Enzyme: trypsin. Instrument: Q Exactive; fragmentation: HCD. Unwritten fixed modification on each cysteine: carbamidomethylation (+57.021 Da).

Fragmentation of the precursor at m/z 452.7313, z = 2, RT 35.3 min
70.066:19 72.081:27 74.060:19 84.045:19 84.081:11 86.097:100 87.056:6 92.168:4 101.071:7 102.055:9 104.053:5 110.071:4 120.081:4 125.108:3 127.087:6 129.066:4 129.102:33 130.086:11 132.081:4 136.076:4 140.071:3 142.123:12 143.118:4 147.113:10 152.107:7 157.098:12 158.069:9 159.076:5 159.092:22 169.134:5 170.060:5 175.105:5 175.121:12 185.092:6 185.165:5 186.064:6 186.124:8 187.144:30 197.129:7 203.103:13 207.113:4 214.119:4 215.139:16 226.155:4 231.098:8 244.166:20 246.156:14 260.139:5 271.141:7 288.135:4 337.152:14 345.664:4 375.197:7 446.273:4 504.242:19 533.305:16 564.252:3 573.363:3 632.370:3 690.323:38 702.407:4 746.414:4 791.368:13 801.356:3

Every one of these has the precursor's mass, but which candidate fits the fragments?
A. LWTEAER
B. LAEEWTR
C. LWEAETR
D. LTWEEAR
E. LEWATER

Option D: LTWEEAR.

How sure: 99%
Explained peaks: 175.121 -> y1 +R; 246.156 -> y2 +A; 375.197 -> y3 +E; 504.242 -> y4 +E; 690.323 -> y5 +W; 345.664 -> y5++; 791.368 -> y6 +T; 215.139 -> b2 +LT; 337.152 -> y5-NH3++; 197.129 -> b2-H2O; 187.144 -> a2; 260.139 -> internal TW-CO; 288.135 -> internal TW; 74.060 -> immonium T; 84.045 -> immonium E-H2O; 86.097 -> immonium L/I; 102.055 -> immonium E; 159.092 -> immonium W
Probable second peptide in the scan: GVNVSALSR, 2+, precursor 451.76. Ions: 157.098 -> b2; 271.141 -> b3; 446.273 -> y4; 533.305 -> y5; 632.370 -> y6; 746.414 -> y7